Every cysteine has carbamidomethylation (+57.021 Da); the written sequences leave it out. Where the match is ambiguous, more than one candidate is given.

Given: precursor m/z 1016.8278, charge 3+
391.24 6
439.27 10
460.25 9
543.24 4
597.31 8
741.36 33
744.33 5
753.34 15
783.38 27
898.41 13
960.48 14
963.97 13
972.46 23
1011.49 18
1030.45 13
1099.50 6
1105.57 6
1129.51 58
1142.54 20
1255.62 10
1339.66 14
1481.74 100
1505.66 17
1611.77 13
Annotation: 460.25 = y4+; 597.31 = y5+; 741.36 = y13++; 783.38 = y7+; 898.41 = y8+; 960.48 = y17++; 1011.49 = y9+; 1030.45 = b10+; 1129.51 = b11+; 1142.54 = y10+; 1255.62 = y11+; 1339.66 = b13+
Rank 1: YAAISQDSGLVPIVEPEIMLDGEHGIDR plus an aluminium ion in place of three protons (+23.958 Da), site not determined, probability 40%; or other, probability 60%
Precursor neutral mass: 3047.462 Da

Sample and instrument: In terms of species, the sample is from Arabidopsis thaliana. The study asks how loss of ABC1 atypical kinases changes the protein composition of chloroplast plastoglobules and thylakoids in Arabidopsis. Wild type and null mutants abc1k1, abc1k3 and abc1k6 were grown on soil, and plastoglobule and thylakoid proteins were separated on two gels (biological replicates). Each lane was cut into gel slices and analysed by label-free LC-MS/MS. Sample conditions: strain: Col-0; time: 2.5 weeks growth; medium: soil, 16 hour photoperiod. Peptides were produced with trypsin as the protease. Measurements were performed with Q Exactive as the instrument.